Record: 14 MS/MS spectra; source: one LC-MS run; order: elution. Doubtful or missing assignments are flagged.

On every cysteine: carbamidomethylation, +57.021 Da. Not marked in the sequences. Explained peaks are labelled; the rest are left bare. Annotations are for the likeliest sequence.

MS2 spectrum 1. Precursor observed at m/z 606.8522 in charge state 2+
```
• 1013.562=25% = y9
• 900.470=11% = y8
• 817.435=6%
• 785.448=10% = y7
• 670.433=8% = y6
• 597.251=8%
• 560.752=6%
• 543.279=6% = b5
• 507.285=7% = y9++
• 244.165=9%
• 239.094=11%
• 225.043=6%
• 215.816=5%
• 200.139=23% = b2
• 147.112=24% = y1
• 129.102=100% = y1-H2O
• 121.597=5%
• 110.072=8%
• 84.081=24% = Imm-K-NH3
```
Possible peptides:
1) AKLDN[Deamidated]NAPLKK (prob. 95%)
Mods: deamidation on N5; From protein: Isocitrate dehydrogenase [NADP] (A0A7M7GAJ9)

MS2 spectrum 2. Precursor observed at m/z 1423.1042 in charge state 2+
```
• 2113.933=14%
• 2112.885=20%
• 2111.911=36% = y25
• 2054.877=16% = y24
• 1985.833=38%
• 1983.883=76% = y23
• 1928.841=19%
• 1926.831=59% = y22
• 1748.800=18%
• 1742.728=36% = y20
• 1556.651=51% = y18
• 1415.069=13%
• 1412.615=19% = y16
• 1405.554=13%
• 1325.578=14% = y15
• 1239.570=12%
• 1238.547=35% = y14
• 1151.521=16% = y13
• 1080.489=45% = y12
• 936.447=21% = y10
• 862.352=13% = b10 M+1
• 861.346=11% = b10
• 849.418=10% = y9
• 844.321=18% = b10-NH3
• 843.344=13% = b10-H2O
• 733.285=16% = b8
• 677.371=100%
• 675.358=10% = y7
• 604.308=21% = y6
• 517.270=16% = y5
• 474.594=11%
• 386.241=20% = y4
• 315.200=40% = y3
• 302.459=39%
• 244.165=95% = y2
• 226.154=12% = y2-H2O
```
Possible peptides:
1) VAGGSCSNGAGPSGEGSSSSAGSSSSASMAAPK with an M+1 precursor (prob. 99%)
Mods: only the fixed ones; From protein: Tetratricopeptide SHNi-TPR domain-containing protein (100121842, A0A7M7GFB5)

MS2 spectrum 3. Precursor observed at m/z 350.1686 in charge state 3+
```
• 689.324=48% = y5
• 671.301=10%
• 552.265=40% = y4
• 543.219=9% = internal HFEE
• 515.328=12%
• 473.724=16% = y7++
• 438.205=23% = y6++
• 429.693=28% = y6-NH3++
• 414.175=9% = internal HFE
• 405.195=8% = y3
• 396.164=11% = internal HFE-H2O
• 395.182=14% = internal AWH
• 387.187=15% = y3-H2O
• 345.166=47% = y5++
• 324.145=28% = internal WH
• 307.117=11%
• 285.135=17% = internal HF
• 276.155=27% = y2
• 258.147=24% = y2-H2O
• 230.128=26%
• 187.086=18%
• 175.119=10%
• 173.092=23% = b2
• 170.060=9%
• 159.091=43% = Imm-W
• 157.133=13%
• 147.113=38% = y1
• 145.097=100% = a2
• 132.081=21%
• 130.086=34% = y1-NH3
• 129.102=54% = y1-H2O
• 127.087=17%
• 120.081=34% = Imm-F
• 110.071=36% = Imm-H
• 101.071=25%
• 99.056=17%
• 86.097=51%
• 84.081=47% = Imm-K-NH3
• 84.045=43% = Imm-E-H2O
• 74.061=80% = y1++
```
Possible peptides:
1) TAWHFEEK with an M+1 precursor (prob. 99%)
Mods: none; From protein: Eukaryotic translation initiation factor 2 subunit 1 (100119627, A0A7M7G423)

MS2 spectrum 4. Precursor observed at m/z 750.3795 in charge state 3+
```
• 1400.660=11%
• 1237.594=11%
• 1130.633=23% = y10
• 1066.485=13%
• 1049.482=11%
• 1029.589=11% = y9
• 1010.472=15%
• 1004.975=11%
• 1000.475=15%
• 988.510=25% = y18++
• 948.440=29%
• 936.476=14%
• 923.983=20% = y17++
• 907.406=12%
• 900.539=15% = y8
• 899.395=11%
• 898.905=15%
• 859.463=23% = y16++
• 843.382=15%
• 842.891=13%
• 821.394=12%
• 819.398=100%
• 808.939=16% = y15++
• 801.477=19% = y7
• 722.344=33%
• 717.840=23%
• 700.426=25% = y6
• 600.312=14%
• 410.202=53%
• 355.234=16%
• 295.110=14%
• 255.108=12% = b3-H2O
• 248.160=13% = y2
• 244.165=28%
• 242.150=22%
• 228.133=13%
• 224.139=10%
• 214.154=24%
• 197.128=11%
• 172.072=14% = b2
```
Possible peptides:
1) NGTEETSAEAKTEVTPELLTK with an M+1 precursor (prob. 99%)
Mods: none; From protein: La protein homolog (100121050, A0A7M7IYU5)

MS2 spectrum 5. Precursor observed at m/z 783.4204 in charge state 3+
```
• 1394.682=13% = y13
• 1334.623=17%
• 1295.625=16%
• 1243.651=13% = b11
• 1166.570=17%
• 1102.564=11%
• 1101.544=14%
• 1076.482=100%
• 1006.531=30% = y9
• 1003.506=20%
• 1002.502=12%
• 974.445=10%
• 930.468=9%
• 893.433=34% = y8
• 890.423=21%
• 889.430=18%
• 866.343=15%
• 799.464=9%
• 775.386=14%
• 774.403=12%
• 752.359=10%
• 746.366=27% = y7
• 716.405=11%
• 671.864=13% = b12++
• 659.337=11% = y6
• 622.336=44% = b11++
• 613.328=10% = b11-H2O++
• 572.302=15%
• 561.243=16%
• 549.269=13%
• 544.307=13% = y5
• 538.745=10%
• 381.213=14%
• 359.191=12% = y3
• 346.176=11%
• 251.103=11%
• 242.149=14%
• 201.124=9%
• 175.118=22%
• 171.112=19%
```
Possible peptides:
1) RKQEIISVSSDVLFSN[Deamidated]GKPDK (prob. 90%)
Mods: deamidation on N16; From protein: Apolipophorins (100120378, A0A7M7G5E8)

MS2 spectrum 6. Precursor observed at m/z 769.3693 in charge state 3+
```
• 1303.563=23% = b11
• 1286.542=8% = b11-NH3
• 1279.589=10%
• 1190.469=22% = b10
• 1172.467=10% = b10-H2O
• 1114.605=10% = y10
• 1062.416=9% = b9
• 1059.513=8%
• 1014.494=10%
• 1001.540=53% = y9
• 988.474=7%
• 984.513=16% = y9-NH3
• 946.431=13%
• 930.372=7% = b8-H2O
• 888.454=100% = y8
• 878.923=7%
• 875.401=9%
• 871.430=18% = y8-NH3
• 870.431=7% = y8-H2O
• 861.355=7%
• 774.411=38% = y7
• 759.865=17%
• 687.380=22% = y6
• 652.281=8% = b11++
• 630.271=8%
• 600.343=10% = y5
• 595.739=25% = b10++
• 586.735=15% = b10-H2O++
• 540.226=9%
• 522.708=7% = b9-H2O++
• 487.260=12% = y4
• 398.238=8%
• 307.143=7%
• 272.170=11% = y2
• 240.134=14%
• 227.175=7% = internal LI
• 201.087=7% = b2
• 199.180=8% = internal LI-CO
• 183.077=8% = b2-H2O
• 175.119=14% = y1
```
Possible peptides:
1) EAESERMDNQLINSSLNTPR with an M+2 precursor (prob. 99%)
Mods: none; From protein: Eukaryotic translation initiation factor 4 gamma 3-like (A0A7M6UG08)

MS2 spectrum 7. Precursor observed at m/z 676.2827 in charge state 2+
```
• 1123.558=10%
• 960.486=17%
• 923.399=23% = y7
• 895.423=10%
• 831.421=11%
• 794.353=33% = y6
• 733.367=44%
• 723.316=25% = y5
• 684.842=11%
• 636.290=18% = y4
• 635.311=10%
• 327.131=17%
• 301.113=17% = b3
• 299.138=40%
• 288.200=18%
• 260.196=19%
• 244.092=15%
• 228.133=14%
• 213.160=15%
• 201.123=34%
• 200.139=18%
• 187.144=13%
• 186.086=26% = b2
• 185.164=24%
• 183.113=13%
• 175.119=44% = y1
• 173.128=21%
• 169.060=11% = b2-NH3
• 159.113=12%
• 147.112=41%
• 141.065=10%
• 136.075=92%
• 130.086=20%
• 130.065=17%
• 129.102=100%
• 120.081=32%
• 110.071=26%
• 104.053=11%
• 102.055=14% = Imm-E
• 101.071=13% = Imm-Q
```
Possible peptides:
1) ANDQEASGW[Dioxidation]WR (prob. 45%)
2) ANDQEASGWW[Dioxidation]R (prob. 45%)
From protein: Agenet-like domain-containing protein (100121281, A0A7M7HC41)

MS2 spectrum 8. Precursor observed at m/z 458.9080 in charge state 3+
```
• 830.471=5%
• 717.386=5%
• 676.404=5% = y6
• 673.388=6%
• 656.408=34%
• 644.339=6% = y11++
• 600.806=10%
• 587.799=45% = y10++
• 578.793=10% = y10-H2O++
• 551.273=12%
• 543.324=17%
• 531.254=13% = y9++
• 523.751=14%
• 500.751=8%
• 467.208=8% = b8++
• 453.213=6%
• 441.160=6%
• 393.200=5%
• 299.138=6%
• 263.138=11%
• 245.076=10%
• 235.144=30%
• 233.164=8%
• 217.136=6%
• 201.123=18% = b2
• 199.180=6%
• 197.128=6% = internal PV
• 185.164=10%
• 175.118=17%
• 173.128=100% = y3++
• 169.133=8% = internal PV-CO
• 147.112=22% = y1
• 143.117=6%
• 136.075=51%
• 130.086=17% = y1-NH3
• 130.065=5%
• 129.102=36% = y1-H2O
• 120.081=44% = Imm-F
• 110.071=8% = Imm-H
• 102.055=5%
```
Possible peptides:
1) SIIFEAPHPVVK plus a calcium ion in place of two protons (+37.947 Da), site not determined (prob. 90%)
From protein: Apolipophorins (100120378, A0A7M7G5E8)

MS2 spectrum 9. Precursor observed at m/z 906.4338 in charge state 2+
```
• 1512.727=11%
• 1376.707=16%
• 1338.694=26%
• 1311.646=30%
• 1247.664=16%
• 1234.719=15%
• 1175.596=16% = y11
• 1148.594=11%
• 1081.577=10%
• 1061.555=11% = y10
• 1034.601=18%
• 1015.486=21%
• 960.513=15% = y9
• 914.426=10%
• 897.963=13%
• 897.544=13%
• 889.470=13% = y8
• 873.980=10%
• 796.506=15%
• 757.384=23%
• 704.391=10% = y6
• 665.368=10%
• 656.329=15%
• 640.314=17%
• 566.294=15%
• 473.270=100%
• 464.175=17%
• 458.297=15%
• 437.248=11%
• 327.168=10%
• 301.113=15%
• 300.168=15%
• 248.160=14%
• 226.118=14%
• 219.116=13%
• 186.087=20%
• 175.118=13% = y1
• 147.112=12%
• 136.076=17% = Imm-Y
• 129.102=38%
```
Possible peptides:
1) LEDDYNTANASLSELR with an M+1 precursor (prob. 90%)
Mods: none; From protein: Rab GTPase-activating protein 1 (A0A7M7M1L7)

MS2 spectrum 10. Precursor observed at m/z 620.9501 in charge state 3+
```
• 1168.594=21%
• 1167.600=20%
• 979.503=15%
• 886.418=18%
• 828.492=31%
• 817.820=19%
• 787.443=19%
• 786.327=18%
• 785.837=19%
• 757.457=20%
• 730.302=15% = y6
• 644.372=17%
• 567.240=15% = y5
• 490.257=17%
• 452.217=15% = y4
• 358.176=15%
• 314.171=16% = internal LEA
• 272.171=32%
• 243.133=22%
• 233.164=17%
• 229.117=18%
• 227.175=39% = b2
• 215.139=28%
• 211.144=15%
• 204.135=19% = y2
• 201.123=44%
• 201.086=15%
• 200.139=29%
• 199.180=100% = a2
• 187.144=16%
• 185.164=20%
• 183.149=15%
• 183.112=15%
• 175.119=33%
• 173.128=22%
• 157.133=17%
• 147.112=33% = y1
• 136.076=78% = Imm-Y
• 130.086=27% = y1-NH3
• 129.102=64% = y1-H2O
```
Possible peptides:
1) ILEAIDSGYFYDTM[Oxidation]GK plus a sodium ion in place of a proton (+21.982 Da), site not determined (prob. 40%)
2) something else (prob. 60%)

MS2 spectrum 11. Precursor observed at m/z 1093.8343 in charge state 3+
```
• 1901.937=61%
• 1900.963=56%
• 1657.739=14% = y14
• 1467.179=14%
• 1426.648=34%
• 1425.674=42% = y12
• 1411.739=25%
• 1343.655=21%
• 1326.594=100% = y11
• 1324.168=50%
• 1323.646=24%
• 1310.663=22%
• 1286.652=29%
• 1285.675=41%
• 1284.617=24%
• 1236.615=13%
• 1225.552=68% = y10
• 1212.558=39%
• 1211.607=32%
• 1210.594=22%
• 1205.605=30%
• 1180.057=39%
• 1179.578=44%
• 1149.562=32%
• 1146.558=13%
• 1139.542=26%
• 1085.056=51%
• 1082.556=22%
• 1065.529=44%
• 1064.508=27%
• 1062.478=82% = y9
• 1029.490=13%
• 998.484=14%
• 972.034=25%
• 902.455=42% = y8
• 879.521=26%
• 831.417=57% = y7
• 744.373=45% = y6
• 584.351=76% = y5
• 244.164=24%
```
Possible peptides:
1) GKNQAFLEMADEGSAATMVTYCASCPAQLR with an M+2 precursor (prob. 85%)
2) something else (prob. 15%)
Mods: only the fixed ones

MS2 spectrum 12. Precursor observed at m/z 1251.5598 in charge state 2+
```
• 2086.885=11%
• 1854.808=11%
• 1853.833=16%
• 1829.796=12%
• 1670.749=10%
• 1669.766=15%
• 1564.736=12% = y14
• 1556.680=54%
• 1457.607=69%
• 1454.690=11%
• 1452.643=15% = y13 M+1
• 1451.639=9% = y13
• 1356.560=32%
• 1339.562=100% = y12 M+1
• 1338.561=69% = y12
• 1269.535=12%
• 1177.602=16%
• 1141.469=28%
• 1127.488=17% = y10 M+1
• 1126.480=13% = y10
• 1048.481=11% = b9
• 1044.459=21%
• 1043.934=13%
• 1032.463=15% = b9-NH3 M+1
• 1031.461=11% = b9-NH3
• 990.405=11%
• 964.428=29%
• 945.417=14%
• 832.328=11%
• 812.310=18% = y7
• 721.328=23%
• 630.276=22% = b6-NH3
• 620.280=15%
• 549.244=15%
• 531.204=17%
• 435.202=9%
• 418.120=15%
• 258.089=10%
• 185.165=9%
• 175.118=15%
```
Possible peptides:
1) NFANTVCQLIPDGEKPSACSQY with an M+3 precursor (prob. 30%)
2) NFAN[Deamidated]TVCQLIPDGEKPSACSQY with an M+2 precursor (prob. 15%)
3) N[Deamidated]FANTVCQLIPDGEKPSACSQY with an M+2 precursor (prob. 10%)
4) something else (prob. 45%)

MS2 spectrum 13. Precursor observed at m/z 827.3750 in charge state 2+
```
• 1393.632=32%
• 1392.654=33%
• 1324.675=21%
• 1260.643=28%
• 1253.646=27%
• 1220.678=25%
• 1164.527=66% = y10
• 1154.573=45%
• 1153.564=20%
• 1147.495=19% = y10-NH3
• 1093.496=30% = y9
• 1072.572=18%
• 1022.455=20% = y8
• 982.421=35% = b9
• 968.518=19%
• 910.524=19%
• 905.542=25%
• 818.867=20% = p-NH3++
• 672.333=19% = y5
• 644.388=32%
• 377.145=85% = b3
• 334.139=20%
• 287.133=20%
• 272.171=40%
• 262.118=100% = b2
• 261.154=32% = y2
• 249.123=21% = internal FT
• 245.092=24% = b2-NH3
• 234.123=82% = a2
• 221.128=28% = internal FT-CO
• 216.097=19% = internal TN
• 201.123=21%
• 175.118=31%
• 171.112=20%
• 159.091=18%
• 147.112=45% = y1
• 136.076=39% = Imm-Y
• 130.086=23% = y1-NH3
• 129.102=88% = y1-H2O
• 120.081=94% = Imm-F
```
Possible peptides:
1) NFDIAANVDYFTNK with a sodium ion in place of a proton (+21.982 Da) (unlocalised) (prob. 90%)

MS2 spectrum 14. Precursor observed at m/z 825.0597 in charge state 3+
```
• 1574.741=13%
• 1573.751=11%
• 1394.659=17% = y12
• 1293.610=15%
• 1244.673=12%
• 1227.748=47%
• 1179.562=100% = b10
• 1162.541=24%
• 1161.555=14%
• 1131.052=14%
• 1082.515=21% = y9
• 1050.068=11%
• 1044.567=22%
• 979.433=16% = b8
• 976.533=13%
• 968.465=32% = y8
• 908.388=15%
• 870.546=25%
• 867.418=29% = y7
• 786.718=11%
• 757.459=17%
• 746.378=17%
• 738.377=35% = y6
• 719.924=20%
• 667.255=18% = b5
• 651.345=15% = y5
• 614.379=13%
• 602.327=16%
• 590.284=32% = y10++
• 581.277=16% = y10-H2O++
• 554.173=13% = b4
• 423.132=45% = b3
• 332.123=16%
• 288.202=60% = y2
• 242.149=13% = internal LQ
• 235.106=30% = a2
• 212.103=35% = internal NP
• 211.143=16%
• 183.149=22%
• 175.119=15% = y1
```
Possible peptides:
1) DFCMLQLAVTNPNTESFTDLR with an M+1 precursor (prob. 99%)
Mods: only the fixed ones; From protein: Uncharacterized protein (100115831, A0A7M7H1W5)

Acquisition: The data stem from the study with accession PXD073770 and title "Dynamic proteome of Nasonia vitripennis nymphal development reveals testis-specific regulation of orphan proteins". Source species: Nasonia vitripennis. For digestion, trypsin was used. Recorded on Q Exactive HF.